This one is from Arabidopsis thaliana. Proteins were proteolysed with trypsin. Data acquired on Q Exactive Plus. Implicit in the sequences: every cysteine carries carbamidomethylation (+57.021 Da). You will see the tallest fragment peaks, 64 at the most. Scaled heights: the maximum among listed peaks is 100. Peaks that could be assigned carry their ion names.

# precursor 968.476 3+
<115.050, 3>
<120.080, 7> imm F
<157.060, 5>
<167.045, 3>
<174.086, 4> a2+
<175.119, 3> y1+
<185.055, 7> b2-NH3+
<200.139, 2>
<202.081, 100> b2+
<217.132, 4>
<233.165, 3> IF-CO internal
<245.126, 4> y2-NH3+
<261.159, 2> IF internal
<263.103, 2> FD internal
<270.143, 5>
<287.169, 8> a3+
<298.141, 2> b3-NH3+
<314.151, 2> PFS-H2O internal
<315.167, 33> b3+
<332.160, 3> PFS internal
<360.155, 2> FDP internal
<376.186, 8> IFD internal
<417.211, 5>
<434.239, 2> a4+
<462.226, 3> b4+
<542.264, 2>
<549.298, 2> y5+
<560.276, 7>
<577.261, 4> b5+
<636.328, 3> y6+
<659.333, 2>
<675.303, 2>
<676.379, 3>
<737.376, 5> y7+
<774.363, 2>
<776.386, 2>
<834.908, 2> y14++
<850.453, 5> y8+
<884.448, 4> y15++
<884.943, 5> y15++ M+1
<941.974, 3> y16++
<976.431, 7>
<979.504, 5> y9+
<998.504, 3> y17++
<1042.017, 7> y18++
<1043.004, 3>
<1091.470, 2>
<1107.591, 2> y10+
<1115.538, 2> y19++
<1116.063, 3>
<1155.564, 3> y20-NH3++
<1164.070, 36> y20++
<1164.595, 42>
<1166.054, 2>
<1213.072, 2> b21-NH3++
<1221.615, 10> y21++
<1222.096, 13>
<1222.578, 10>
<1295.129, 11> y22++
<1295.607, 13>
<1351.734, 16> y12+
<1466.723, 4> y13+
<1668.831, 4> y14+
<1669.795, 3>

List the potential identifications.
- SNIFDPFSLDVW(ox)DPFKELTSSSLSR: fairly confident, 90%

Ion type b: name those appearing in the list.
b2, b3, b4 and b5.

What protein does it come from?
17.6 kDa class I heat shock protein 2 (HSP17.6B, Q9ZW31), residues 14 to 38.

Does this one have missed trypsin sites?
1 left uncut: after K16.